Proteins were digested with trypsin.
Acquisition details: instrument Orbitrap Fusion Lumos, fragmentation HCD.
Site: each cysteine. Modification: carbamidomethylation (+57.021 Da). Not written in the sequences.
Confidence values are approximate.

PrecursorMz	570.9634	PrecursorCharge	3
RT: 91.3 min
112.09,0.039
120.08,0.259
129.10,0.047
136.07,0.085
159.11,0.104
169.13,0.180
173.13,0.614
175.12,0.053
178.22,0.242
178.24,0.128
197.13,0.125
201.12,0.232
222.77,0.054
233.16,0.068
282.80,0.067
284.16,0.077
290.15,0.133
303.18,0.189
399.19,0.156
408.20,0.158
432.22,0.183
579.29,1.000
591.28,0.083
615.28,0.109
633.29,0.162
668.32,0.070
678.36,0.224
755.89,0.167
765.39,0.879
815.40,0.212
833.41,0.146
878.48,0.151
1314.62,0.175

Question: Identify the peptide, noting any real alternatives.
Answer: SLPVSDSFLSVFEQR - 99%

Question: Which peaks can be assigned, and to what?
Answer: 175.12 y1; 303.18 y2; 432.22 y3; 579.29 y4; 290.15 y4²⁺; 678.36 y5; 765.39 y6; 878.48 y7; 1314.62 y11; 755.89 y13²⁺; 201.12 b2; 833.41 b8; 668.32 b7-H2O; 815.40 b8-H2O; 173.13 a2; 169.13 internal-PV-CO; 197.13 internal-PV; 284.16 internal-PVS; 399.19 internal-PVSD; 633.29 internal-PVSDSF; 120.08 F immonium

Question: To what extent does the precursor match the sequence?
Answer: theoretical_mz=570.9614; error=+3.5 ppm.

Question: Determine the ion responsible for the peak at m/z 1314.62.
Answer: The peak at m/z 1314.62 comes from y11, that is, the last 11 residues (SDSFLSVFEQR), charge 1+.